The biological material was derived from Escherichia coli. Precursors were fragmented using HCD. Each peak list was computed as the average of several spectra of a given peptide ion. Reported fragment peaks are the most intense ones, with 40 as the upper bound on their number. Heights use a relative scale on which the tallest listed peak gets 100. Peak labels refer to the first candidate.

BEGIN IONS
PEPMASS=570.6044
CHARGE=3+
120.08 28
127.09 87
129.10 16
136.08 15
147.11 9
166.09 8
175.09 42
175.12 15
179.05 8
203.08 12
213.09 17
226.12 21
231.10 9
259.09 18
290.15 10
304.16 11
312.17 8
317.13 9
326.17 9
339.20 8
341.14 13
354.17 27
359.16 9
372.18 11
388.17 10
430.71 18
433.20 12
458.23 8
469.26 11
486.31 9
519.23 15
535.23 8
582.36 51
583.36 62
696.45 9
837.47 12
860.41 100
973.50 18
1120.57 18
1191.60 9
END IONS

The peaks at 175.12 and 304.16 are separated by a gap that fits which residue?
Peak-to-peak difference 129.04; matches glutamate (E), residue mass 129.04.

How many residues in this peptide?
16 amino acid residues.

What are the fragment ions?
175.12: y1
304.16: y2
433.20: y3
860.41: y7
430.71: y7^2
973.50: y8
1120.57: y9
1191.60: y10
203.08: b2
317.13: b4
175.09: a2
290.15: internal-AAF
120.08: F immonium

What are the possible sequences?
  AMGGMAAFIPSKDEER 99%

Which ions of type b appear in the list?
b2 and b4.

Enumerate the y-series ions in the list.
y1, y2, y3, y7, y8, y9 and y10.

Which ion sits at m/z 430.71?
Ion y7^2 is the peak at m/z 430.71: the last 7 residues (PSKDEER), charge 2+.